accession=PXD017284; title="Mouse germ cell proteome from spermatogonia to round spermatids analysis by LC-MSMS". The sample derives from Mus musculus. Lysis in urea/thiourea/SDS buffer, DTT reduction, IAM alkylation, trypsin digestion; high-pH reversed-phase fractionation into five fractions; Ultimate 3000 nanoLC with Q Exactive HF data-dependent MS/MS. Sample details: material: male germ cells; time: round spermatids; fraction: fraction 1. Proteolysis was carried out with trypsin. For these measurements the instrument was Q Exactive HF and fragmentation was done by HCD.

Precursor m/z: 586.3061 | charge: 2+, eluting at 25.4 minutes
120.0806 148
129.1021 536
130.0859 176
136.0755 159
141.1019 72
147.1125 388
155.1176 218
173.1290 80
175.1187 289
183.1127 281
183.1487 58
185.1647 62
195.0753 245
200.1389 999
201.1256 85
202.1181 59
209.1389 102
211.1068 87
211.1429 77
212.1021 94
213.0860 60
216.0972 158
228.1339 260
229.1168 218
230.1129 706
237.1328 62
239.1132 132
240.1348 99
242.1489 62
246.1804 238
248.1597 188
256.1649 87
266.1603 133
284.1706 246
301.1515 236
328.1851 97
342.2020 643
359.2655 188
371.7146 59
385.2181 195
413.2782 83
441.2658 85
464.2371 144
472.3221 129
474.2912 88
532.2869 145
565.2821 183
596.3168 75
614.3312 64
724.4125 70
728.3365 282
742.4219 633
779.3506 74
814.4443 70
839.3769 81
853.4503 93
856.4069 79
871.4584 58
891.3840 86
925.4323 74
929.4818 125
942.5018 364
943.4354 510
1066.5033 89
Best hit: TQAEPLFTHK (very strong)
PTMs: none | Elemental formula: C53H82N14O16 | Theoretical neutral mass: 1170.6033 Da | Mass error: -4.8 ppm | Matched intensity: 37% | Protein match: Integrator complex assembly factor WDR73 (Wdr73, Q9CWR1) | Organism: Mus musculus
Ion assignments: 120.08: imm F | 129.10: y1-H2O+ | 130.09: y1-NH3+ | 147.11: y1+ | 202.12: a2+ | 212.10: b2-H2O+ | 213.09: b2-NH3+ | 230.11: b2+ | 266.16: y2-H2O+ | 284.17: y2+ | 301.15: b3+ | 371.71: y6++ | 385.22: y3+ | 532.29: y4+ | 596.32: internal PLFTH | 724.41: y6-H2O+ | 742.42: y6+ | 853.45: y7-H2O+ | 871.46: y7+ | 942.50: y8+
Probable second peptide in the scan: NLSQYTSETK (2+, m/z 585.78): 228.13: b2+ | 248.16: y2+ | 464.24: y4+ | 565.28: y5+ | 856.41: y7+ | 943.44: y8+